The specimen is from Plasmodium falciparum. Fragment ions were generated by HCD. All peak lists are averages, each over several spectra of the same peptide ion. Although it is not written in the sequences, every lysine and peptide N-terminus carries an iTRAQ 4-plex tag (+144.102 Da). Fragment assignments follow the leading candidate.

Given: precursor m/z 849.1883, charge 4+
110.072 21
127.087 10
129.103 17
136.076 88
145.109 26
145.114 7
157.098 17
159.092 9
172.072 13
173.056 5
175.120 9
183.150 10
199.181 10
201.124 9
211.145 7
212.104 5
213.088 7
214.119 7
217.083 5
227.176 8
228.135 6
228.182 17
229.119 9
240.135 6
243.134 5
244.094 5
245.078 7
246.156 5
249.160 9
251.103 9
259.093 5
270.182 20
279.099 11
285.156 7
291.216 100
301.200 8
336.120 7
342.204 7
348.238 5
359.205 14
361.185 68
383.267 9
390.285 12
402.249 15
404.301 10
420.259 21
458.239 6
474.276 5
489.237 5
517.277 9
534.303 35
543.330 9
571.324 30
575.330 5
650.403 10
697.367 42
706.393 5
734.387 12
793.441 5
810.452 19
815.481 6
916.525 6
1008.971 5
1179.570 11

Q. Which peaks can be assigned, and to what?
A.
  291.22 y1
  420.26 y2
  534.30 y3
  697.37 y4
  810.45 y5
  246.16 b1
  361.19 b2
  458.24 b3
  571.32 b4
  734.39 b5
  1008.97 b15^2
  1179.57 b18^2
  402.25 y2-18
  517.28 y3-17
  543.33 a4
  706.39 a5
  173.06 internal-GD
  183.15 internal-PL-28
  199.18 internal-LI-28
  201.12 internal-ID-28
  211.15 internal-PL
  213.09 internal-DP
  217.08 internal-DE-28
  227.18 internal-LI
  229.12 internal-ID
  244.09 internal-NE
  245.08 internal-DE
  251.10 internal-YD-28
  259.09 internal-EE
  279.10 internal-YD
  336.12 internal-DYG
  342.20 internal-LID
  474.28 internal-SNK
  489.24 internal-DPLY
  575.33 internal-TSNK
  136.08 imm Y
  145.11 cleaved tag

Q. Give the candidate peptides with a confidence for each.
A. TDPLYDYGDEETSNKLIDLLLYNEK
How sure: 99%